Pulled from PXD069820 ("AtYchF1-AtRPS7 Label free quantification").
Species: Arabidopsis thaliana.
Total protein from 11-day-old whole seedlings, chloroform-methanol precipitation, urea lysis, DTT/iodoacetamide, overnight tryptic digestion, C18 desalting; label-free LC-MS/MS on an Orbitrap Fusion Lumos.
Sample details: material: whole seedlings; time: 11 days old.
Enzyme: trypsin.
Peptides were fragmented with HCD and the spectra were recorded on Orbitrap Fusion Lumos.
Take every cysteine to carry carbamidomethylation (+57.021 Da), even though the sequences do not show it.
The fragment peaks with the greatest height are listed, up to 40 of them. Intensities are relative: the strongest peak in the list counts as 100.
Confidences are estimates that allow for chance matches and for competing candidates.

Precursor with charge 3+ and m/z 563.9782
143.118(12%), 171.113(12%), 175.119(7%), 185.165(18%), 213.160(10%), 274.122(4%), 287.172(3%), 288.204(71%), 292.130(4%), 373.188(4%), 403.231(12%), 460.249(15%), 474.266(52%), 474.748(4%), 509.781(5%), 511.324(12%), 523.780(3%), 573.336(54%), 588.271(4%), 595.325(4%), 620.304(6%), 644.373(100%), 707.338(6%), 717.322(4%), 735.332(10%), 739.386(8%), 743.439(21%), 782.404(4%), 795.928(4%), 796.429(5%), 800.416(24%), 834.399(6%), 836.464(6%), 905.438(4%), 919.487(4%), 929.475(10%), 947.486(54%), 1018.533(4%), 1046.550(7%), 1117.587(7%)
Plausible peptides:
  VLDKEGTGFVAVADLR, probability 0.99
Calculated monoisotopic mass: 1688.9097 Da; Error: +1.8 ppm; Matched intensity: 83%; Bond coverage: 10 of 15; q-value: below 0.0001; Neutral mass: 1688.913 Da
What each peak is:
143.118(12%) = internal VA-CO, 171.113(12%) = internal VA, 175.119(7%) = y1, 185.165(18%) = a2, 213.160(10%) = b2, 274.122(4%) = ?, 287.172(3%) = y5++, 288.204(71%) = y2, 292.130(4%) = ?, 373.188(4%) = ?, 403.231(12%) = y3, 460.249(15%) = ?, 474.266(52%) = y4, 474.748(4%) = ?, 509.781(5%) = ?, 511.324(12%) = ?, 523.780(3%) = b10++, 573.336(54%) = y5, 588.271(4%) = ?, 595.325(4%) = ?, 620.304(6%) = ?, 644.373(100%) = y6, 707.338(6%) = ?, 717.322(4%) = ?, 735.332(10%) = ?, 739.386(8%) = y14++, 743.439(21%) = y7, 782.404(4%) = b8-H2O, 795.928(4%) = y15++, 796.429(5%) = y15++ M+1, 800.416(24%) = b8, 834.399(6%) = ?, 836.464(6%) = ?, 905.438(4%) = ?, 919.487(4%) = a9, 929.475(10%) = b9-H2O, 947.486(54%) = b9, 1018.533(4%) = ?, 1046.550(7%) = b10, 1117.587(7%) = b11